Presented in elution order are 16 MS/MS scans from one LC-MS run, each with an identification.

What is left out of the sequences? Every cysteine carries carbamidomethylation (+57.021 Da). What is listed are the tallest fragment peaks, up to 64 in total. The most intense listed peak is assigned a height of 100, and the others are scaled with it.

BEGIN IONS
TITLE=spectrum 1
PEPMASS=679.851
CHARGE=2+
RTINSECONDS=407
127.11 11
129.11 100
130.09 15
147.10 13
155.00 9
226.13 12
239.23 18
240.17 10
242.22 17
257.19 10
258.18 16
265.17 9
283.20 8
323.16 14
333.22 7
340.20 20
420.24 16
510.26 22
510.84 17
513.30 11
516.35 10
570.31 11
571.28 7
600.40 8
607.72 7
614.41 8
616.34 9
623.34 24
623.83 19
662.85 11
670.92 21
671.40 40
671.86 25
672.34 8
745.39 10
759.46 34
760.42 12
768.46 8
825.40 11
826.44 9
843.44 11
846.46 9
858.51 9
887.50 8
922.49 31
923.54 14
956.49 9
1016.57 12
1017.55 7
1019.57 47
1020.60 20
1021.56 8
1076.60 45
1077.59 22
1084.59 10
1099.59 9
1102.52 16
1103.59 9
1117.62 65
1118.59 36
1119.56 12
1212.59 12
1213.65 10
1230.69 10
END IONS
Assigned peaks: 129.11: y1-H2O, 670.92: precursor-H2O^2+, 239.23: b2-H2O, 258.18: y2-NH3, 1102.52: y9, 147.10: y1, 1212.59: b10, 825.40: b7-H2O, 843.44: b7, 516.35: y4, 1084.59: b9, 257.19: b2, 1230.69: y10, 745.39: y6, 1213.65: b10 M+1, 1103.59: y9 M+1, 956.49: b8, 858.51: y7, 614.41: b5
Ranking:
1. KQDELNDIQQK (99%)
Monoisotopic mass: 1357.6838 Da
Species: Nitrosopumilus maritimus
Observed mass: 1357.687 Da

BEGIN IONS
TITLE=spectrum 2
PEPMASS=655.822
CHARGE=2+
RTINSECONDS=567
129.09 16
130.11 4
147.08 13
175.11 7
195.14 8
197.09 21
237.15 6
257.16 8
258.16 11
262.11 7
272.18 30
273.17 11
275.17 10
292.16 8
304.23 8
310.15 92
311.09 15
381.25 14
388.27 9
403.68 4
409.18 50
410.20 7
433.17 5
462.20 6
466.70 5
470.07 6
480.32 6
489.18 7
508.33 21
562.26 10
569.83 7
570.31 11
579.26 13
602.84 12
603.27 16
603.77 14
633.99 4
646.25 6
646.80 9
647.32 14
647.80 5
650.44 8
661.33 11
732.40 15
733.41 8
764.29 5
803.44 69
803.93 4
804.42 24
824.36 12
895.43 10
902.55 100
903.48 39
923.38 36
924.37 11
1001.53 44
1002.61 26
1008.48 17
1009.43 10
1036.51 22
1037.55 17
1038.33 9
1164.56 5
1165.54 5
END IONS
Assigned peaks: 902.55: y8, 310.15: b3, 803.44: y7, 409.18: b4, 1001.53: y9, 903.48: y8 M+1, 1002.61: y9 M+1, 508.33: b5, 732.40: y6, 381.25: a4, 579.26: b6, 661.33: y5, 562.26: y4, 646.80: precursor-H2O^2+, 733.41: y6 M+1, 292.16: b3-H2O, 304.23: y2, 650.44: b7, 175.11: y1, 569.83: y10^2+, 410.20: b4 M+1, 480.32: a5, 433.17: y3
Ranking:
1. DGHVVAAVEEER (99%)
Monoisotopic mass: 1309.6262 Da
Species: Nitrosopumilus maritimus
Observed mass: 1309.629 Da

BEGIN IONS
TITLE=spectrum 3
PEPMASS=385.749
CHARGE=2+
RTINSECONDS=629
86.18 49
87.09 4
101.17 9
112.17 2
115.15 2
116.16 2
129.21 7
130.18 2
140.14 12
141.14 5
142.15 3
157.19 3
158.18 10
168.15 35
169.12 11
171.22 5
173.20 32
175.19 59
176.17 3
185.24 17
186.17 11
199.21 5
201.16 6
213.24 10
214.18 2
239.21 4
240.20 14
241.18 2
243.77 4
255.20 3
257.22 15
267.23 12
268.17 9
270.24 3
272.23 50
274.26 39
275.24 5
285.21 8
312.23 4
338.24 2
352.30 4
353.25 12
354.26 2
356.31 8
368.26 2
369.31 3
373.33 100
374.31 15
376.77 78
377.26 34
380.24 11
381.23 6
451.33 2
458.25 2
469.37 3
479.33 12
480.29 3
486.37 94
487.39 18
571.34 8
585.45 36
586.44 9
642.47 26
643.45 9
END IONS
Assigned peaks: 373.33: y3, 486.37: y4, 376.77: precursor-H2O^2+, 175.19: y1, 86.18: L/I immonium, 274.26: y2, 585.45: y5, 168.15: b2-H2O, 642.47: y6, 487.39: y4 M+1, 374.31: y3 M+1, 257.22: a3 or y2-NH3, 267.23: b3-H2O, 479.33: b5-H2O, 186.17: b2, 380.24: b4-H2O, 158.18: a2 or y1-NH3, 586.44: y5 M+1, 643.45: y6 M+1, 101.17: a1, 356.31: y3-NH3, 285.21: b3, 243.77: y4^2+, 157.19: y1-H2O
Ranking:
1. QGVIVVR (99%)
Monoisotopic mass: 769.4810 Da
Species: Nitrosopumilus maritimus
Observed mass: 769.483 Da

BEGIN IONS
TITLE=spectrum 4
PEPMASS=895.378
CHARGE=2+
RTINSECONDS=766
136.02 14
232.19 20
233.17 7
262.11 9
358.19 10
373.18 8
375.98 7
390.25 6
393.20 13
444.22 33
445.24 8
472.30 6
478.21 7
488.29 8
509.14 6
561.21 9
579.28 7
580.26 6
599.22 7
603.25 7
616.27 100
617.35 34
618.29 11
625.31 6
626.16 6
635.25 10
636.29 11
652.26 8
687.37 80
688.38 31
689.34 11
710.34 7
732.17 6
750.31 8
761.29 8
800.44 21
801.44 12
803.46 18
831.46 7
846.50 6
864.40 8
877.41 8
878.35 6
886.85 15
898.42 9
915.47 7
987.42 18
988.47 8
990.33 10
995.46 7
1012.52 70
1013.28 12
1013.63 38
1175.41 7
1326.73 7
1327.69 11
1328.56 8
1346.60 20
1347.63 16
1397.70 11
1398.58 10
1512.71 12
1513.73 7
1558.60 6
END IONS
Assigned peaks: 616.27: b10^2+, 444.22: y4, 232.19: y2, 1346.60: b11, 803.46: y7, 987.42: b8, 1347.63: b11 M+1, 136.02: Y immonium, 393.20: y7-H2O^2+, 561.21: b5-H2O, 445.24: y4 M+1, 988.47: b8 M+1, 1326.73: y11, 579.28: b5, 1558.60: b13, 390.25: b3-NH3
Ranking:
1. ENYGDRHDPFDPDGR (90%)
Monoisotopic mass: 1788.7452 Da
Species: Nitrosopumilus maritimus
Observed mass: 1788.741 Da

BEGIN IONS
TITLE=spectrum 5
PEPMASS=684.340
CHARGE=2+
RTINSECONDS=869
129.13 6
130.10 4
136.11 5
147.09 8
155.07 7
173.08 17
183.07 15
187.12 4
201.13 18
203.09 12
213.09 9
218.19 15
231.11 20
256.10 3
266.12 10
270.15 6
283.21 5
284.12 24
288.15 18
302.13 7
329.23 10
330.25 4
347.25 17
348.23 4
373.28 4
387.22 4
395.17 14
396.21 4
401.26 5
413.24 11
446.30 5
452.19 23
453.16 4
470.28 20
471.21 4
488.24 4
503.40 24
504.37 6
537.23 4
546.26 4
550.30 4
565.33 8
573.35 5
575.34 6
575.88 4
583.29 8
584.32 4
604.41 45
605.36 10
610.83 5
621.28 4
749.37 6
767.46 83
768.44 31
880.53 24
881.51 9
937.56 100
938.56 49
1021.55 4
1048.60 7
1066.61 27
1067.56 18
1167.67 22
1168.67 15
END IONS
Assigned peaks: 937.56: y9, 767.46: y7, 938.56: y9 M+1, 604.41: y6, 768.44: y7 M+1, 1066.61: y10, 880.53: y8, 284.12: b3-H2O, 503.40: y5, 1167.67: y11, 470.28: b5-H2O, 201.13: b2, 1067.56: y10 M+1, 173.08: a2, 347.25: y3, 183.07: b2-H2O, 1168.67: y11 M+1, 218.19: y2, 413.24: b4-H2O, 329.23: y3-H2O, 605.36: y6 M+1, 881.51: y8 M+1, 583.29: b6-H2O, 147.09: y1, 302.13: b3, 1048.60: y10-H2O, 504.37: y5 M+1, 749.37: y7-H2O, 129.13: y1-H2O, 446.30: y4, 136.11: Y immonium, 573.35: a6, 1021.55: b10, 488.24: b5
Ranking:
1. EATEGLYTGVEAK (99%)
Monoisotopic mass: 1366.6616 Da
Species: Nitrosopumilus maritimus
Observed mass: 1366.665 Da

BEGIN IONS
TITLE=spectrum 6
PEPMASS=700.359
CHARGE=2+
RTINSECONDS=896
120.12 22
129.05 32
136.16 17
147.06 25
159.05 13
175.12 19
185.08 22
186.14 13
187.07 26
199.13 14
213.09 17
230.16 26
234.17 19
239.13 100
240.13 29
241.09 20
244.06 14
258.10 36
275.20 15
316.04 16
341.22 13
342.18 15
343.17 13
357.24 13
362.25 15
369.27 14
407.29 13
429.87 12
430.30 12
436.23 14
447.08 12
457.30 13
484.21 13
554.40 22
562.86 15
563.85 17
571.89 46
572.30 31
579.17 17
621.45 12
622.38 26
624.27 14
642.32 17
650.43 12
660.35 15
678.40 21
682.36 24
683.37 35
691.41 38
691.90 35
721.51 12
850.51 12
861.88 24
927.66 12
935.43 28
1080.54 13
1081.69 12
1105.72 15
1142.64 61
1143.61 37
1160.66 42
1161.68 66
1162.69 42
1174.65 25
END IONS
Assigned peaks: 1142.64: y10, 571.89: y10^2+, 691.41: precursor-H2O^2+, 1143.61: y10 M+1, 258.10: b2, 129.05: y1-H2O, 572.30: y5, 230.16: a2, 147.06: y1, 554.40: y5-H2O, 275.20: y2, 484.21: b4
Ranking:
1. QEPENTEALLQK (90%)
Monoisotopic mass: 1398.6991 Da
Species: Nitrosopumilus maritimus
Observed mass: 1398.703 Da

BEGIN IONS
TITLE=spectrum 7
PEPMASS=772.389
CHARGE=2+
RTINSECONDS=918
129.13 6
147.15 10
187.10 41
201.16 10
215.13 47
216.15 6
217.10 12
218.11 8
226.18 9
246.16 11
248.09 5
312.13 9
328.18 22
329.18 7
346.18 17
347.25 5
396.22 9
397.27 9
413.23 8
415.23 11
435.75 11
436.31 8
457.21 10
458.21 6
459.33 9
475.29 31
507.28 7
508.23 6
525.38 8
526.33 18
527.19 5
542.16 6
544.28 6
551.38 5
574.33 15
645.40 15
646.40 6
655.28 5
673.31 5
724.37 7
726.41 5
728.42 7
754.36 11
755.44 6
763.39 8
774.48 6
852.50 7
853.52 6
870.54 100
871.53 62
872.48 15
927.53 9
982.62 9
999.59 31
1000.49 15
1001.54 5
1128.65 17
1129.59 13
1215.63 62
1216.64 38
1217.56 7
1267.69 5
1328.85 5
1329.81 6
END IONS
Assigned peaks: 870.54: y8, 1215.63: y11, 871.53: y8 M+1, 215.13: b2, 187.10: a2, 1216.64: y11 M+1, 999.59: y9, 475.29: y4, 328.18: b3, 526.33: b5-H2O, 346.18: y3, 1128.65: y10, 1000.49: y9 M+1, 574.33: y5, 645.40: y6, 1129.59: y10 M+1, 415.23: b4, 435.75: y8^2+, 457.21: y4-H2O, 201.16: y2-NH3, 147.15: y1, 982.62: y9-NH3, 397.27: b4-H2O, 852.50: y8-H2O, 129.13: y1-H2O, 646.40: y6 M+1, 544.28: b5, 527.19: b5-H2O M+1, 673.31: b6, 655.28: b6-H2O, 1328.85: y12
Ranking:
1. DVISEEPQAVEQAK picked at isotope +1 (90%)
Monoisotopic mass: 1541.7573 Da
Observed mass: 1542.763 Da (M+1 peak)

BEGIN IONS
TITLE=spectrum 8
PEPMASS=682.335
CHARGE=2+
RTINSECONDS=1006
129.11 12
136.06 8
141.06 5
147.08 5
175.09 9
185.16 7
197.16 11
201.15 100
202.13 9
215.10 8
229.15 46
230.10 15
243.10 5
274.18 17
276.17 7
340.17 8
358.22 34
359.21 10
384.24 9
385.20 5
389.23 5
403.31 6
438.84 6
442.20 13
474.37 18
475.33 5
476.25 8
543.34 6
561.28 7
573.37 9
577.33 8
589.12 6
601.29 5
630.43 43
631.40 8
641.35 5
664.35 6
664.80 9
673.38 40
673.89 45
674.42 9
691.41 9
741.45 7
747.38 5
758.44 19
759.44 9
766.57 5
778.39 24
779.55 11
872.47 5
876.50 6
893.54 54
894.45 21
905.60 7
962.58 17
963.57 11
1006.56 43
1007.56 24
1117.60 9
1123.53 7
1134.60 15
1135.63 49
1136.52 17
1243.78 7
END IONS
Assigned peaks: 630.43: y6, 673.38: precursor-H2O^2+, 758.44: y7, 474.37: y4, 274.18: y2, 962.58: y9, 1134.60: y11, 442.20: b5-NH3, 963.57: y9 M+1, 384.24: b4-H2O, 759.44: y7 M+1, 573.37: y5, 175.09: y1, 1117.60: y11-NH3, 631.40: y6 M+1, 741.45: y7-NH3, 905.60: y8, 403.31: y3, 475.33: y4 M+1, 872.47: b9-H2O
Ranking:
1. QTGDGFQGVAEVR (99%)
Monoisotopic mass: 1362.6528 Da
Species: Nitrosopumilus maritimus
Observed mass: 1362.655 Da

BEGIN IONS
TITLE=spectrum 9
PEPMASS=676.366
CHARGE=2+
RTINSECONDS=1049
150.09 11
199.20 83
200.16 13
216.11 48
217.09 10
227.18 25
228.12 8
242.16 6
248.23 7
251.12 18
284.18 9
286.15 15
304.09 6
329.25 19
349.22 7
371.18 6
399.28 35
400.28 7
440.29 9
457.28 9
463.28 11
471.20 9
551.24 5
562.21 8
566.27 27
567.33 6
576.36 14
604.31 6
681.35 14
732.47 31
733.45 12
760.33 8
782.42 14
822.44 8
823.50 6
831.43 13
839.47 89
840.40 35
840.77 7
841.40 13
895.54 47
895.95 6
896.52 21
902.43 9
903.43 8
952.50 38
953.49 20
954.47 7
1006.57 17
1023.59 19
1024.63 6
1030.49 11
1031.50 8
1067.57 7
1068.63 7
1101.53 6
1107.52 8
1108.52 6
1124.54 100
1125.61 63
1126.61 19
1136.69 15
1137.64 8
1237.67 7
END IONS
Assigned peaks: 199.20: b2-NH3, 216.11: b2, 895.54: y8, 732.47: y7, 1023.59: y9, 329.25: b3, 1006.57: y9-NH3, 1136.69: y10, 576.36: y5, 733.45: y7 M+1, 463.28: y4, 440.29: b4-NH3, 457.28: b4, 1137.64: y10 M+1, 349.22: y3, 248.23: y2, 1024.63: y9 M+1
Ranking:
1. TNLQYGVINTTK (99%)
Monoisotopic mass: 1350.7143 Da
Species: Nitrosopumilus maritimus
Observed mass: 1350.717 Da

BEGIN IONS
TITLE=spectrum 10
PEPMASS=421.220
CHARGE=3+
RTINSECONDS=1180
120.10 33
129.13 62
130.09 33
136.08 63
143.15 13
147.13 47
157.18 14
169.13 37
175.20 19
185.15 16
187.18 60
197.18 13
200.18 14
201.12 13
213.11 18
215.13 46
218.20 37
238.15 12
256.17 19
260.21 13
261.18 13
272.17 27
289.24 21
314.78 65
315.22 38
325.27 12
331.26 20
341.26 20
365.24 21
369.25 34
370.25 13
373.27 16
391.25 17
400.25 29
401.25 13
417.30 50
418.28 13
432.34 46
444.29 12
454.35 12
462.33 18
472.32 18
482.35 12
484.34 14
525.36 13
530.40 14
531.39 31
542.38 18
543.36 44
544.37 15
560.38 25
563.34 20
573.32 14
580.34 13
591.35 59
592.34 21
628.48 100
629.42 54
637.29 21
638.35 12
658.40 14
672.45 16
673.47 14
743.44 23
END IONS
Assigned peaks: 136.08: Y immonium, 417.30: y3, 120.10: F immonium, 272.17: y2-NH3, 637.29: y5, 365.24: b3, 289.24: y2, 175.20: y1, 200.18: a2, 580.34: y4, 418.28: y3 M+1
Ranking:
1. NIHFLGYQNR (99%)
Monoisotopic mass: 1260.6364 Da
Species: Nitrosopumilus maritimus
Observed mass: 1260.638 Da

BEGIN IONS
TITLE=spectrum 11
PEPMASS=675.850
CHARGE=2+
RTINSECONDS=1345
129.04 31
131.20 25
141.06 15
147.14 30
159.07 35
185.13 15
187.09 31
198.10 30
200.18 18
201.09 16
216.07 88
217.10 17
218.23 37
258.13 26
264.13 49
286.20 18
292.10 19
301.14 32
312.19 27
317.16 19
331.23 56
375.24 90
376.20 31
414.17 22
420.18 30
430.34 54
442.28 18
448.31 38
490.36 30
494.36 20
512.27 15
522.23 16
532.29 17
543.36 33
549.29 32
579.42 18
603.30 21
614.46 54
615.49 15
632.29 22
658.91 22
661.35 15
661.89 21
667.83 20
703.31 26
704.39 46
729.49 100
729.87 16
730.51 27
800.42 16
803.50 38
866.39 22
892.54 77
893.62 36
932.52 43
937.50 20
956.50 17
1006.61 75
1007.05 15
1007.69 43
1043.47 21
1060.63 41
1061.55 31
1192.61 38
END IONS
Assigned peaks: 729.49: y7, 216.07: b3, 892.54: y8, 1006.61: y9, 331.23: y3, 430.34: y4, 614.46: y6, 1192.61: y11, 218.23: y2, 893.62: y8 M+1, 159.07: b2, 543.36: y5, 129.04: y1-H2O, 198.10: b3-H2O, 147.14: y1, 131.20: a2, 317.16: a4, 442.28: b5-NH3, 200.18: y2-H2O, 615.49: y6 M+1, 141.06: b2-H2O
Ranking:
1. ASGENYDAIVLAK (99%)
Monoisotopic mass: 1349.6827 Da
Species: Nitrosopumilus maritimus
Observed mass: 1349.685 Da

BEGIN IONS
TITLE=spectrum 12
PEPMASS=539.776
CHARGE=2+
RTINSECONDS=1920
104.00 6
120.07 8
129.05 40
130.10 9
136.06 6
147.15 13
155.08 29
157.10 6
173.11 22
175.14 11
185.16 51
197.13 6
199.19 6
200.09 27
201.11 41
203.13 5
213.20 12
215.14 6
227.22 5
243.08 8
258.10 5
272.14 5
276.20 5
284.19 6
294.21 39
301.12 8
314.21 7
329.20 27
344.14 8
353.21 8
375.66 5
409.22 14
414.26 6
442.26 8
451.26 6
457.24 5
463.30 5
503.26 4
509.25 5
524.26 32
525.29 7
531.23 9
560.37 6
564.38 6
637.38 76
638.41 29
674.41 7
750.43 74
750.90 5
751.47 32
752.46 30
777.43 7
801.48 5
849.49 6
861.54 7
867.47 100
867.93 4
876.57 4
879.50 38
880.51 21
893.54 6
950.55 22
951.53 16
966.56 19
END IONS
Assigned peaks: 637.38: y5, 750.43: y6, 129.05: b2, 294.21: y2, 879.50: y7, 524.26: y4, 638.41: y5 M+1, 200.09: b3, 329.20: b4, 950.55: y8, 880.51: y7 M+1, 951.53: y8 M+1, 409.22: y3, 147.15: y1, 120.07: F immonium, 301.12: a4, 442.26: b5, 525.29: y4 M+1, 861.54: y7-H2O, 414.26: a5, 276.20: y2-H2O
Ranking:
1. GAAEILDDFK (99%)
Monoisotopic mass: 1077.5342 Da
Species: Nitrosopumilus maritimus
Observed mass: 1077.537 Da

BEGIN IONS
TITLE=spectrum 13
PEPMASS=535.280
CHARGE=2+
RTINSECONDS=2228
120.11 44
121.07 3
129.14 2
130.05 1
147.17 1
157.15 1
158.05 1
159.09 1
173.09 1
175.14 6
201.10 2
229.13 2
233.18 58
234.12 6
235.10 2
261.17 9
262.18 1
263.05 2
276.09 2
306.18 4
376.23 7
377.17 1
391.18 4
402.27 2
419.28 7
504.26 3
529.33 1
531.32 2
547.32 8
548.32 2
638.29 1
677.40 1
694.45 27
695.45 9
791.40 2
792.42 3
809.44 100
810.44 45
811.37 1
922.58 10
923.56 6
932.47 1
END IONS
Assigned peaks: 809.44: y6, 233.18: a2, 810.44: y6 M+1, 694.45: y5, 922.58: y7, 695.45: y5 M+1, 261.17: b2, 547.32: y4, 419.28: y3, 376.23: b3, 923.56: y7 M+1, 175.14: y1, 306.18: y2, 792.42: y6-NH3, 548.32: y4 M+1, 377.17: b3 M+1
Ranking:
1. FIDFQIMR (99%)
Monoisotopic mass: 1068.5426 Da
Species: Nitrosopumilus maritimus
Observed mass: 1068.545 Da

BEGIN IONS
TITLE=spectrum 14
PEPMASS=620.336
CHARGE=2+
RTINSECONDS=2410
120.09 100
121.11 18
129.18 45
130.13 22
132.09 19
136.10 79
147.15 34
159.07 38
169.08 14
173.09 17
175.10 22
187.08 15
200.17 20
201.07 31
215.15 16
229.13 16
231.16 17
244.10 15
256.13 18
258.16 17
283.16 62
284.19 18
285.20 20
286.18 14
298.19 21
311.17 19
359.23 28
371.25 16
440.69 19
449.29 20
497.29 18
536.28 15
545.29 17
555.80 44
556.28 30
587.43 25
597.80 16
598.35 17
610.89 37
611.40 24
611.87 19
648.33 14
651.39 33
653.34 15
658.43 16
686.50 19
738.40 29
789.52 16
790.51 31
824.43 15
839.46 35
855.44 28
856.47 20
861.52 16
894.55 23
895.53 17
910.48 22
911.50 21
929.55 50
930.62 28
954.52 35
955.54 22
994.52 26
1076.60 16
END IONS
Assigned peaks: 120.09: F immonium, 283.16: a2, 929.55: y8, 129.18: y1-H2O, 610.89: precursor-H2O^2+, 147.15: y1, 359.23: y3, 930.62: y8 M+1, 587.43: y5, 686.50: y6, 311.17: b2, 1076.60: y9, 653.34: b5, 536.28: b4-H2O
Ranking:
1. YFDQVIDVLK (99%)
Monoisotopic mass: 1238.6547 Da
Species: Nitrosopumilus maritimus
Observed mass: 1238.657 Da

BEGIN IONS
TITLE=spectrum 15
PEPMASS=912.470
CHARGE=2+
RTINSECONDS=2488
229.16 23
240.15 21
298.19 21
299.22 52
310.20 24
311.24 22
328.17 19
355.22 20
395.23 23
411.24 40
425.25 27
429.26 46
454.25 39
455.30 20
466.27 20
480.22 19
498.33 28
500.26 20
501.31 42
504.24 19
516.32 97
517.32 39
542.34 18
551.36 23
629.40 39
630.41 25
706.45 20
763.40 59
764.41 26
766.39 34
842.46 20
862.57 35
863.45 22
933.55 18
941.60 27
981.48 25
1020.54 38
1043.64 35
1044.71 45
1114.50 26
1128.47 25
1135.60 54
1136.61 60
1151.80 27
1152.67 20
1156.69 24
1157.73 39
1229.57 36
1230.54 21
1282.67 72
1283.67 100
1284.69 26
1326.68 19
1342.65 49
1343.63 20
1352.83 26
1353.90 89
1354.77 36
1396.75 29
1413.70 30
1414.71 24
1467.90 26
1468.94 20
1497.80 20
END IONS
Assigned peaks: 1282.67: y12, 763.40: y7, 1135.60: y11, 429.26: b4, 411.24: b4-H2O, 1020.54: y10, 862.57: y8, 764.41: y7 M+1, 310.20: b3-H2O, 229.16: b2, 863.45: y8 M+1, 706.45: y6, 328.17: b3, 504.24: y4, 542.34: b5, 933.55: y9
Ranking:
1. LDVTLFDSAVGTTEDIK (99%)
Monoisotopic mass: 1822.9200 Da
Species: Nitrosopumilus maritimus
Observed mass: 1822.925 Da

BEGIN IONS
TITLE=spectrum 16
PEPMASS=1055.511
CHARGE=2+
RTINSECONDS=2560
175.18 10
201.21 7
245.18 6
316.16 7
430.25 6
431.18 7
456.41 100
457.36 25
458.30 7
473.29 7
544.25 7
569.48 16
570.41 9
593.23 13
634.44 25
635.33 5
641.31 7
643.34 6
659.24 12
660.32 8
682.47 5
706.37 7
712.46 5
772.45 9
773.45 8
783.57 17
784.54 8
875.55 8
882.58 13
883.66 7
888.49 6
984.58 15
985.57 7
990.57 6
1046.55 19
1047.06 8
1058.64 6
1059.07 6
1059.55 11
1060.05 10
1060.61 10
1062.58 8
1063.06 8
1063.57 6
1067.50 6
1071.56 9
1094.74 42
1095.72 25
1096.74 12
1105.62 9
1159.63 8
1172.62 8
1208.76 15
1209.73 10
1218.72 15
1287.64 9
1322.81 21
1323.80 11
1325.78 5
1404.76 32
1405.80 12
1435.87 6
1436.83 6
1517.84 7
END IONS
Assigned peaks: 1404.76: y12, 634.44: y6, 1046.55: precursor-H2O^2+, 1218.72: y11, 593.23: b5, 1405.80: y12 M+1, 1105.62: y10, 875.55: y8, 1517.84: y13, 706.37: b6, 990.57: y9, 245.18: y2-NH3, 635.33: y6 M+1
Ranking:
1. YDENAIWLDDLKPAFGDK (90%)
Monoisotopic mass: 2109.0055 Da
Species: Nitrosopumilus maritimus
Observed mass: 2109.007 Da

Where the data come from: This one is from Nitrosopumilus maritimus SCM1. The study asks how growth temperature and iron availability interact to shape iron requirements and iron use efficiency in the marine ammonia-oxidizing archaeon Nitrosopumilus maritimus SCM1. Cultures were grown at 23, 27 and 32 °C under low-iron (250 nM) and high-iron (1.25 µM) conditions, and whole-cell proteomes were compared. Sample details: strain: SCM1; material: whole cells; medium: trace metal clean medium with 1 mM ammonia. Proteins were digested with trypsin. Instrument used: Orbitrap Fusion. Fragment m/z values are accurate only to about 0.5.